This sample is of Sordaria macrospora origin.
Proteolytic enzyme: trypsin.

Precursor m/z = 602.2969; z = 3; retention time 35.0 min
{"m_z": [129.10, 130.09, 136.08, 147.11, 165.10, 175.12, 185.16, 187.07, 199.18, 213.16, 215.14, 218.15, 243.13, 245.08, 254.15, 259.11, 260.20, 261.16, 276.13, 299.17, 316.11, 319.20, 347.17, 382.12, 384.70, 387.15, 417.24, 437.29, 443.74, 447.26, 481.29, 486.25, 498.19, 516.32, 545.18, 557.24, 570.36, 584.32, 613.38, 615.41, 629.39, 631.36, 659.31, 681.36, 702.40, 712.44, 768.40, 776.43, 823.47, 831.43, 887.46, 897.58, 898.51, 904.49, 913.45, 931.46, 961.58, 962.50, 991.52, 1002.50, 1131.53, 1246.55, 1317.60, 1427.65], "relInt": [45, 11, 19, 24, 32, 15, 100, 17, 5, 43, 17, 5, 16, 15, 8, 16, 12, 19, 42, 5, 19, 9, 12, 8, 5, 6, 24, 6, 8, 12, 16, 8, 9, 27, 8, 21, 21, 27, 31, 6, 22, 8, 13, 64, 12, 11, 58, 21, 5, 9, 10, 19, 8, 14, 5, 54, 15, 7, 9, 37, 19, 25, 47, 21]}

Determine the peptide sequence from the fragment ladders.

The precursor is at m/z 602.2969, its charge is 3+, and its neutral mass is 1803.869 Da.

Reading from the C-terminal end, the y series starts at water plus a proton (19.018):
y1 147.11: +128.09 = K
y2 218.15: +71.04 = A
y3 319.20: +101.05 = T
y4 447.26: +128.06 = Q
y5 584.32: +137.06 = H
y6 681.36: +97.04 = P
y7 768.40: +87.04 = S
y8 931.46: +163.06 = Y
y9 1002.50: +71.04 = A
y10 1131.53: +129.03 = E
y11 1246.55: +115.02 = D
y12 1317.60: +71.05 = A
Delta (MH+ - last y): 487.28 = a stretch of undetermined residues

Sequence with mass gaps: <gap 487.28>ADEAYSPHQTAK.

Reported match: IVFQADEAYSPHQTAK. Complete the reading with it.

- IVFQ: calculated 487.279, observed 487.28
Peptide mass: 1803.879 Da (calculated).

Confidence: highly likely
Fragment ions:
y1-H2O: 129.10
y1-NH3: 130.09
immonium Y: 136.08
y1: 147.11
a2: 185.16
int AD: 187.07
b2: 213.16
y2: 218.15
int DE: 245.08
int FQ: 276.13
int ADE: 316.11
y3: 319.20
int FQA: 347.17
y7++: 384.70
int ADEA: 387.15
y4: 447.26
y5: 584.32
y12++: 659.31
y6: 681.36
y7: 768.40
y8-H2O: 913.45
y8: 931.46
y9: 1002.50
y10: 1131.53
y11: 1246.55
y12: 1317.60
y13-H2O: 1427.65